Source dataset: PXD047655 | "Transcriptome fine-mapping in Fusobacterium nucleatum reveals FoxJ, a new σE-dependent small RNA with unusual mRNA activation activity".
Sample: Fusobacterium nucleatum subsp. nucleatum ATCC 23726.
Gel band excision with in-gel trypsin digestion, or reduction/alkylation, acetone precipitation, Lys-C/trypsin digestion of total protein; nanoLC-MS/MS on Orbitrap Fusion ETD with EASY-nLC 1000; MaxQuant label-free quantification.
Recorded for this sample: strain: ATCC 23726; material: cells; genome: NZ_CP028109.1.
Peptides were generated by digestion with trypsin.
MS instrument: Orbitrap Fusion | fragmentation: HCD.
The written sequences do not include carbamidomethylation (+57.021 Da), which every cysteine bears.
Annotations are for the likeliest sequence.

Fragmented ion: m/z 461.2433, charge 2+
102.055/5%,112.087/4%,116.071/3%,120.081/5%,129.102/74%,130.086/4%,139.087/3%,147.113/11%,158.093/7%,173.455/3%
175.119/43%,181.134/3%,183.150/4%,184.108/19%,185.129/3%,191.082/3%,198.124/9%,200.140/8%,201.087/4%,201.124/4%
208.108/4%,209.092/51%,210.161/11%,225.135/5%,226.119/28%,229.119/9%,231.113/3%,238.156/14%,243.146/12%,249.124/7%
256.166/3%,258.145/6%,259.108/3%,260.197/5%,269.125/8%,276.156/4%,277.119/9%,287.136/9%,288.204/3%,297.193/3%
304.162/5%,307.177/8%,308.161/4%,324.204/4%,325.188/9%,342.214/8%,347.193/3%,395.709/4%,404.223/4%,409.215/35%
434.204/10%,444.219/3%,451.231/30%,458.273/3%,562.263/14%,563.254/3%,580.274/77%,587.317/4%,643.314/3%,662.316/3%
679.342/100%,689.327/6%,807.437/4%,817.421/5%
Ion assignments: imm E 102.055, imm R-NH3 112.087, imm F 120.081, y(1)-NH3 158.093, y(1) 175.119, int. VE-CO 201.124, b(2)-H2O 225.135, b(2)-NH3 226.119, int. VE 229.119, b(2) 243.146, int. EF-CO 249.124, int. EF-H2O 259.108, int. EF 277.119, y(2)-NH3 287.136, y(2) 304.162, b(3)-H2O 324.204, b(3)-NH3 325.188, b(3) 342.214, y(6)-NH3(2+) 395.709, y(6)(2+) 404.223, y(3)-NH3 434.204, y(3) 451.231, y(4)-H2O 562.263, y(4) 580.274, y(5)-NH3 662.316, y(5) 679.342, y(6) 807.437
Peptide call: NKVEFER
Match confidence: confident
Other possibilities: none
PTMs: none
Share of listed intensity explained: 55%
Bond coverage: 6 of 6
Protein match: Putative dipeptidase (pepD2, D5RFX7)
Neutral mass: 920.472 Da
Residues the ladder does not order: none